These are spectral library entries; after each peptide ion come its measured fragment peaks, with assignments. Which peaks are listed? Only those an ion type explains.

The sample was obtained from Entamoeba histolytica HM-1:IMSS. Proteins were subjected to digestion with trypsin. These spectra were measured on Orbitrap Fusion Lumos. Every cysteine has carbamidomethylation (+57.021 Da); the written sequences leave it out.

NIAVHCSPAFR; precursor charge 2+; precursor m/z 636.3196
141.102 5 internal PA-CO
143.118 3 internal AV-CO
158.092 2 y1-NH3
169.097 2 internal PA
171.113 2 internal AV
175.119 14 y1
185.128 2 internal IA
200.139 79 a2
209.140 3 internal VH-CO
211.107 3 b2-NH3
228.134 68 b2
237.135 7 internal VH
271.177 3 a3
281.161 3 b3-H2O
282.145 5 b3-NH3
298.096 6 internal HC
299.171 54 b3
305.160 2 y2-NH3
308.171 6 internal AVH
322.187 2 y2
385.129 2 internal HCS
398.240 6 b4
437.703 64 y7^2+
468.202 2 internal AVHC
473.251 3 y4-NH3
487.237 12 y8^2+
490.277 15 y4
507.304 3 a5
522.756 19 y9^2+
535.298 6 b5
577.309 27 y5
579.298 7 y10^2+
627.806 8 precursor-NH3^2+
667.332 2 a6
695.325 3 b6
719.328 2 y6-H2O
720.315 3 y6-NH3
737.339 73 y6
782.362 2 b7
857.370 4 y7-NH3
874.397 100 y7
950.447 2 b9
973.466 42 y8
1027.474 2 y9-NH3
1044.503 59 y9
P(correct): 99%

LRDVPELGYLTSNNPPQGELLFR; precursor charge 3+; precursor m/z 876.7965
184.072 4 internal SN-H2O
187.144 4 internal LT-CO
197.128 4 internal VP
199.108 4 internal PE-CO
202.082 5 internal SN
215.139 7 internal LT
226.119 4 internal PQ
227.103 7 internal PE
316.127 4 internal SNN
322.187 9 y2
385.220 7 b3
435.272 7 y3
440.748 10 b8^2+
480.270 19 y8^2+
484.288 13 b4
522.280 8 b9^2+
528.796 95 y9^2+
548.356 9 y4
578.820 4 b10^2+
629.346 6 b11^2+
710.384 16 b6
734.420 17 y6
823.466 13 b7
862.477 10 y7
871.118 5 precursor-NH3^3+
880.489 32 b8
959.531 60 y8
1015.562 11 a9
1039.566 5 y9-NH3
1043.552 44 b9
1056.583 100 y9
1128.640 11 a10
1156.636 22 b10
1170.624 15 y10
1239.674 4 b11-H2O
1257.686 8 b11
1284.668 9 y11
1344.714 7 b12
1354.684 4 y12-NH3
1371.703 11 y12
1430.769 4 a13
1458.761 12 b13
1472.742 10 y13
1544.808 10 a14
1555.775 7 b14-NH3
1572.801 29 b14
P(correct): 99%

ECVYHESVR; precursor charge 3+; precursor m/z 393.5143
133.043 54 imm C(cam)
136.076 58 imm Y
158.092 13 y1-NH3
175.119 87 y1
272.070 27 b2-H2O
314.164 100 y5^2+
361.220 21 y3
395.696 54 y6^2+
445.230 13 y7^2+
472.251 8 y4-H2O
490.262 67 y4
627.321 39 y5
790.383 19 y6
P(correct): 99%